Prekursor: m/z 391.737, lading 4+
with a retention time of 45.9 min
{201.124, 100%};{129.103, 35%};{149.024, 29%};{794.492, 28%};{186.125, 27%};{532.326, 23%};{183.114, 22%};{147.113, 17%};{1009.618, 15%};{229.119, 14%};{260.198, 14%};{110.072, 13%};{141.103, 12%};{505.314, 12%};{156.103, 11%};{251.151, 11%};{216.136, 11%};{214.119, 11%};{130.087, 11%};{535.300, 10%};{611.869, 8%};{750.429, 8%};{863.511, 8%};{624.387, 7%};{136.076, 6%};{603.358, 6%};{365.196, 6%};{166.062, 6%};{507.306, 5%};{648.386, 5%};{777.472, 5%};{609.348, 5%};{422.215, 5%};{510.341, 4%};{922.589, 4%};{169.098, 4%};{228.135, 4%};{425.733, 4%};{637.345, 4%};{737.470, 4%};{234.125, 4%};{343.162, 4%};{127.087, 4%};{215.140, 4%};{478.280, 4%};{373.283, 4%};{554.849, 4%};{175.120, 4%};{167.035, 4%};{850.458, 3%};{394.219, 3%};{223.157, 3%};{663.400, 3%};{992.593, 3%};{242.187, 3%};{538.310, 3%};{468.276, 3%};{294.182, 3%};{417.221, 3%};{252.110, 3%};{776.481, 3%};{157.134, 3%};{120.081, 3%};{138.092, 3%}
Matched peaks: {"147.113": "y1+ +K", "260.198": "y2+ +L", "373.283": "y3+ +L", "510.341": "y4+ +H", "624.387": "y5+ +N", "737.470": "y6+ +I", "794.492": "y7+ +G", "922.589": "y8+ +K", "1009.618": "y9+ +S", "505.314": "y9++", "554.849": "y10++ +V", "611.869": "y11++ +N", "229.119": "b2+ +LD", "129.103": "y1-H2O+", "130.087": "y1-NH3+", "242.187": "y2-H2O+", "777.472": "y7-NH3+", "992.593": "y9-NH3+", "603.358": "y11-NH3++", "201.124": "a2+", "186.125": "internal KG", "214.119": "internal NV", "216.136": "internal SK", "223.157": "internal HL-CO", "228.135": "internal IN", "251.151": "internal HL", "252.110": "internal NH", "343.162": "internal DIN", "365.196": "internal INH", "422.215": "internal GINH", "478.280": "internal INHL", "110.072": "imm. H"}
Sequence: LDINVSKGINHLLK
Probability correct: 99%
Close rivals: none found
Molecular formula: C70H122N20O20
From protein: DNA primase small subunit (PRIM1, P49642)
Protein's organism: Homo sapiens
Precursor neutral mass: 1562.919 Da

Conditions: The analysed material came from Homo sapiens. enzyme=trypsin. The peptide ions were fragmented by HCD.